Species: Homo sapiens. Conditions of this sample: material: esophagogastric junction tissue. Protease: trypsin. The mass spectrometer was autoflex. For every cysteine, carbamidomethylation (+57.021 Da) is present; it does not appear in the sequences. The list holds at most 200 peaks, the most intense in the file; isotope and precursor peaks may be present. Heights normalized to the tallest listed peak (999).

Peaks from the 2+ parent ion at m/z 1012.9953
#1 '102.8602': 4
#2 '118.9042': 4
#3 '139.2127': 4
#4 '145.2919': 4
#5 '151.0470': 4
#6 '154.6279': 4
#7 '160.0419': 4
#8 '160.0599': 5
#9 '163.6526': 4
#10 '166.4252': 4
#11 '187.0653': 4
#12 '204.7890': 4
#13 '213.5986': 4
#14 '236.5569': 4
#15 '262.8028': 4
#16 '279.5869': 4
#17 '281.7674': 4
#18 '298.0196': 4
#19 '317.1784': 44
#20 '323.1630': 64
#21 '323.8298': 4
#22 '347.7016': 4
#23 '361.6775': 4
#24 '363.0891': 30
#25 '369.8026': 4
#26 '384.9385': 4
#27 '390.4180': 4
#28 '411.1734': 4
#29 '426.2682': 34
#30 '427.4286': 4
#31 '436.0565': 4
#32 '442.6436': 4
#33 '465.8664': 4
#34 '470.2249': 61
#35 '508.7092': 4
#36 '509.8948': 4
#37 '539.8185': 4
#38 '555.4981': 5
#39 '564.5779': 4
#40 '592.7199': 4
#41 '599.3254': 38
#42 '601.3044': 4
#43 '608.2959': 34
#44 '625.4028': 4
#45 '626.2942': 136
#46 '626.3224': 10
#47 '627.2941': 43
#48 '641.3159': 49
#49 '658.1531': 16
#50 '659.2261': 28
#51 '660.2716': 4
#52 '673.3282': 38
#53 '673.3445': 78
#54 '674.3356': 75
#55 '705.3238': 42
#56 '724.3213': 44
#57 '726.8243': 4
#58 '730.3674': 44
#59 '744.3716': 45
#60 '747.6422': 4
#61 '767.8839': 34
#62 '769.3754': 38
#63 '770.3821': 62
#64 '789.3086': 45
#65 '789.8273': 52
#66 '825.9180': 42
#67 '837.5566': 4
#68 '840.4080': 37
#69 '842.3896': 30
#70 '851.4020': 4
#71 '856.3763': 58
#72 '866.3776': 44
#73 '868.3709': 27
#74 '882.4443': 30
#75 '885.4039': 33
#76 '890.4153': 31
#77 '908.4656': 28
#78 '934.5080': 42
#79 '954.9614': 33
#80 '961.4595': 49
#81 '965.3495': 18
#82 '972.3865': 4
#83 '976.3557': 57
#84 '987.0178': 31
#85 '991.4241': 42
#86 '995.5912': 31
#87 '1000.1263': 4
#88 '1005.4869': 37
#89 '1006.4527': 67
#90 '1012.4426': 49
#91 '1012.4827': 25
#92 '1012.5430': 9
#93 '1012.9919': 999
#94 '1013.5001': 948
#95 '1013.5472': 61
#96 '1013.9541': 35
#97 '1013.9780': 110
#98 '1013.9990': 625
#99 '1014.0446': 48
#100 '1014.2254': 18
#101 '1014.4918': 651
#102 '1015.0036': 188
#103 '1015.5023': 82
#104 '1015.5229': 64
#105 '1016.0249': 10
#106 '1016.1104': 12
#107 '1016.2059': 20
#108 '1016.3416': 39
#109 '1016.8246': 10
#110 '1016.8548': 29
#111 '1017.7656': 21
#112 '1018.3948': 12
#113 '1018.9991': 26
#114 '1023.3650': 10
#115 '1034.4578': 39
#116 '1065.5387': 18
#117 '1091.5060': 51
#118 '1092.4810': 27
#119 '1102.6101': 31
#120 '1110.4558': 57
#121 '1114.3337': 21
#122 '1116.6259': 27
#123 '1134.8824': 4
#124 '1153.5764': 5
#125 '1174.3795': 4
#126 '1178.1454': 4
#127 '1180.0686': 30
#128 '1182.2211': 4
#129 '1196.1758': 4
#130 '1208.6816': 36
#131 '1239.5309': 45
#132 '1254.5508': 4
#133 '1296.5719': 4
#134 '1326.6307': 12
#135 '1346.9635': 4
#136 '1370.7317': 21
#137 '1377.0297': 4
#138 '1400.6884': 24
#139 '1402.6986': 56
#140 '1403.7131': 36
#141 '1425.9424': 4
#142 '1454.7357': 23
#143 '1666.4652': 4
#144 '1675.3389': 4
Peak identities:
b5-H2O 470.2249
b12++ 641.3159
y5 673.3445
y6 744.3716
y13++ 769.3754
y14++ 825.9180
b9 934.5080
p++ 1012.9919
p++ isotope 1013.5001
b10 1065.5387
y9 1091.5060
y12 1400.6884
Top candidate: SEASLHPVLMSEAPWNTR
Match confidence: 90%
Other candidates: -
PTMs: none
Formula: C88H137N25O28S
Precursor mass error: -1.2 ppm
Backbone bonds with an ion: 7 of 17
Protein match: Actin-like protein 6A (ACTL6A, O96019)
Protein positions: 113-130
Species: Homo sapiens
Measured neutral mass: 2023.976 Da
Order taken from the database: S1-S4, P7-L9, S11-E12, P14-R18